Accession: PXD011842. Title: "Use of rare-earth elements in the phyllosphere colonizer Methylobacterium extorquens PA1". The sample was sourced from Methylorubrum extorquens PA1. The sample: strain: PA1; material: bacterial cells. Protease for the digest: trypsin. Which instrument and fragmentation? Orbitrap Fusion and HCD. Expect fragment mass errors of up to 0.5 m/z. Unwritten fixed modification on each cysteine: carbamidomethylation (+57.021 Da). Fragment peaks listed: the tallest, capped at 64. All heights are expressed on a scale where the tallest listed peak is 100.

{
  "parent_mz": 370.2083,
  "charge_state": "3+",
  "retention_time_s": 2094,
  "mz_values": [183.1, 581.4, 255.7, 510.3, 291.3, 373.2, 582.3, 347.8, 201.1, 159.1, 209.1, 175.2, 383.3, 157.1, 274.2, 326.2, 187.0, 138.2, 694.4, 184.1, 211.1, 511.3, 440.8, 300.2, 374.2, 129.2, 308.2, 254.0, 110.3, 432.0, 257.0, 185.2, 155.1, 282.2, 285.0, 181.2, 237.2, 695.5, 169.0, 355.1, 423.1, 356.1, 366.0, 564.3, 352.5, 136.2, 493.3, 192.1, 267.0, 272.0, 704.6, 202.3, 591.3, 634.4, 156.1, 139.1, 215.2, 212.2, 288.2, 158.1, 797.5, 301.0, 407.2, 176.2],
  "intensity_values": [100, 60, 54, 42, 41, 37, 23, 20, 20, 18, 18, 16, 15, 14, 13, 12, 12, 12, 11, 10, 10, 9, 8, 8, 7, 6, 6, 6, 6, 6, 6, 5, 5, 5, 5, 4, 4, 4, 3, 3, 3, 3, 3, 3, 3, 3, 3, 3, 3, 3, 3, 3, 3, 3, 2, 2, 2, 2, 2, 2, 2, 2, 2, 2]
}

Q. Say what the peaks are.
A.
175.2  y(1)
274.2  y(2)
373.2  y(3)
510.3  y(4)
581.4  y(5)
291.3  y(5)++
694.4  y(6)
347.8  y(6)++
383.3  y(7)++
440.8  y(8)++
300.2  b(6)++
157.1  y(1)-H2O
211.1  b(2)-H2O
326.2  b(3)-H2O
201.1  a(2)
255.7  y(4)++ or b(5)-H2O++
374.2  y(3) isotope
511.3  y(4) isotope
582.3  y(5) isotope
695.5  y(6) isotope

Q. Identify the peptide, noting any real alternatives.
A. EVDAIAHVVR
Confidence: 0.99

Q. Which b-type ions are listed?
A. b6.